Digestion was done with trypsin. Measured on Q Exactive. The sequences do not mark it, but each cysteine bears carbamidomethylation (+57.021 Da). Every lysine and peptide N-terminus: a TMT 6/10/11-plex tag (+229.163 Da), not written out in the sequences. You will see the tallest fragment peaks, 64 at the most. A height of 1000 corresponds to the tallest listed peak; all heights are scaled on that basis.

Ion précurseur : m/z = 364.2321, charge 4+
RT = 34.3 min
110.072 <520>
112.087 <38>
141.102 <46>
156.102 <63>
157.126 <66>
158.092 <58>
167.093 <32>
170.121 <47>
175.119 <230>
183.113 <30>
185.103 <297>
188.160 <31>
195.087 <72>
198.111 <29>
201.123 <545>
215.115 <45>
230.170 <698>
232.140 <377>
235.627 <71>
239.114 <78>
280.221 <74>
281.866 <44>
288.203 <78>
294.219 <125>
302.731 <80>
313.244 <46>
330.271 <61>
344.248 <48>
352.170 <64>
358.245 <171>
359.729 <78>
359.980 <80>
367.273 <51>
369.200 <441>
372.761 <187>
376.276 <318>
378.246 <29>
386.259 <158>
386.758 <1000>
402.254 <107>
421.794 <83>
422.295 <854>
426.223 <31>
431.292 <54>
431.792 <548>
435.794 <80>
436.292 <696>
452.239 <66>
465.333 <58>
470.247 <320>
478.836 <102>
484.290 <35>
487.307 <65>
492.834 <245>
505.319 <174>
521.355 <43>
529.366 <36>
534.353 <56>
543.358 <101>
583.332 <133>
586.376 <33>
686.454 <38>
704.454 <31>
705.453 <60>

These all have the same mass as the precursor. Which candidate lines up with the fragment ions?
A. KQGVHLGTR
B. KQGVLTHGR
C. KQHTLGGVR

Chosen: B (KQGVLTHGR). Matches (b and y ions) = 6 for A, 13 for B and 3 for C.

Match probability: 0.99
Annotation: {"y1": 175.12, "y2": 232.14, "y3": 369.20, "y3^2": 185.10, "y4": 470.25, "y4^2": 235.63, "y5": 583.33, "b1^2": 294.22, "b2^2": 358.25, "b3^2": 386.76, "b4^2": 436.29, "b5^2": 492.83, "b6^2": 543.36, "y1-NH3": 158.09, "y2-NH3": 215.12, "y3-NH3": 352.17, "y4-H2O": 452.24, "b3-NH3^2": 378.25, "b6-H2O^2": 534.35, "precursor-H2O^4": 359.73, "int(HG-CO)": 167.09, "int(HG)": 195.09, "int(TH)": 239.11, "immonium H": 110.07, "immonium R-NH3": 112.09, "whole tag": 230.17, "precursor-H2O^4+i": 359.98}